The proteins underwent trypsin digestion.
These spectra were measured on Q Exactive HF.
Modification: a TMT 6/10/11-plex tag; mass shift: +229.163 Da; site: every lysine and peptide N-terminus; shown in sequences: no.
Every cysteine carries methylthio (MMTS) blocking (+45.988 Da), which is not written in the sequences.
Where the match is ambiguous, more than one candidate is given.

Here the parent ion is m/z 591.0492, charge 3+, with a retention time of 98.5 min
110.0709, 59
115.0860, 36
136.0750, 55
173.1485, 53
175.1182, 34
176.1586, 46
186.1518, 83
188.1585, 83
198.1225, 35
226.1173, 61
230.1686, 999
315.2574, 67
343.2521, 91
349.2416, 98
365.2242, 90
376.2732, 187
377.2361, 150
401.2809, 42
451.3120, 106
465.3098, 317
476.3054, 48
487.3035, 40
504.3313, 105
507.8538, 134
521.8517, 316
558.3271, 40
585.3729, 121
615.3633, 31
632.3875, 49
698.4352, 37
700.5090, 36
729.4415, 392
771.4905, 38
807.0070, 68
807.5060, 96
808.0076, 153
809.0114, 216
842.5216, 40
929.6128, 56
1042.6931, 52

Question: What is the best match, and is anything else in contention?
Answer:
1. LKTQLPQQK [secure, 99%]

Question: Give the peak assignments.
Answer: 230.1686 (cleaved tag), 729.4415 (y4), 465.3098 (b4^2), 521.8517 (b5^2), 376.2732 (y1), 585.3729 (prec-NH3^3), 504.3313 (y2), 343.2521 (b1), 365.2242 (y4^2), 315.2574 (a1), 226.1173 (int PQ), 929.6128 (b4), 1042.6931 (b5), 632.3875 (y3), 401.2809 (b3^2), 487.3035 (y2-NH3), 842.5216 (y5), 698.4352 (b8^2), 700.5090 (b2), 198.1225 (int PQ-CO), 615.3633 (y3-NH3)

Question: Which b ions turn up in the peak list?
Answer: b1, b2, b3, b4, b5 and b8.